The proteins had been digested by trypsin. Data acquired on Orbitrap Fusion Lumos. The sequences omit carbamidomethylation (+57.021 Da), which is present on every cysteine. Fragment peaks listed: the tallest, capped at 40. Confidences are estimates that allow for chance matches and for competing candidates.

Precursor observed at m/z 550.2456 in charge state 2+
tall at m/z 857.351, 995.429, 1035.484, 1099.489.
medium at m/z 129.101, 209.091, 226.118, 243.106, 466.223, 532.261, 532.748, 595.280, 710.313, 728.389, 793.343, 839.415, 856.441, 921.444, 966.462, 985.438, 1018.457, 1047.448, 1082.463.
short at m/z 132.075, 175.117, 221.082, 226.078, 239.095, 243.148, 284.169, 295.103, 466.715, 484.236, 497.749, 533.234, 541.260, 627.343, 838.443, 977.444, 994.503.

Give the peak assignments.
175.12 y_1+, 226.12 b_2-NH3+, 243.15 b_2+, 595.28 y_4+, 710.31 y_5+, 793.34 y_6-CH4SO+, 857.35 y_6+, 921.44 y_7-CH4SO+, 985.44 y_7+, 1099.49 precursor+

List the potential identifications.
NKM[Oxidation]DEYQR
ID confidence: 0.99